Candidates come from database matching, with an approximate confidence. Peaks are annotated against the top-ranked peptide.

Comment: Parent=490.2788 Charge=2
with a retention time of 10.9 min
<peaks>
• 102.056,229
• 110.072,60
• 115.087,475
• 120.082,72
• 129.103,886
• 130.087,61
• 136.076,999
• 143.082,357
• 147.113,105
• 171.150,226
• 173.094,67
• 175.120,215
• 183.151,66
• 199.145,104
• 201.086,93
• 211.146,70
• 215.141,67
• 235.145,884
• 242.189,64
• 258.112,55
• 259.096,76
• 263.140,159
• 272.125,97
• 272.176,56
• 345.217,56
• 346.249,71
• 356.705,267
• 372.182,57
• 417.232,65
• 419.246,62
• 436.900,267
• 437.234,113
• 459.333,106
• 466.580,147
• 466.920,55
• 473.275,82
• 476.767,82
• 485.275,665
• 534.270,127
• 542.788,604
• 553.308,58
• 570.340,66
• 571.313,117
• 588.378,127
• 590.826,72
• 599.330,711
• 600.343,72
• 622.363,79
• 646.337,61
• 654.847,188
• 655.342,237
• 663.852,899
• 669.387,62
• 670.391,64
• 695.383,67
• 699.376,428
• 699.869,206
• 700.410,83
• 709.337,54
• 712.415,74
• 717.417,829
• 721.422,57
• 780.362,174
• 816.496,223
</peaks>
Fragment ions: 147.113 is y1, 346.249 is y3, 459.333 is y4, 588.378 is y5, 717.417 is y6, 816.496 is y7, 263.140 is b2, 417.232 is b7++, 129.103 is y1-H2O, 130.087 is y1-NH3, 235.145 is a2, 372.182 is int. EEL, 102.056 is E immonium, 136.076 is Y immonium
Proposed sequence: YVEELKAK
Confidence in the match: very high
Chemical formula: C45H74N10O14
Monoisotopic mass: 978.5386 Da
Explained intensity: 36%
Bonds covered: 6 of 7
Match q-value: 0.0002
Neutral mass: 978.543 Da
Residues whose order the peaks leave open: K6-A7

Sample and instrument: Sampled organism(s): Desulfofundulus sp. TPOSR. Sample details: strain: TPOSR (DSM 110707); genome: GCF_011393055.1; material: cells; treatment: lactate (20 mM) as electron donor; time: mid-exponential phase. Cleavage enzyme: trypsin. MS instrument: Orbitrap Exploris 480 | fragmentation: HCD.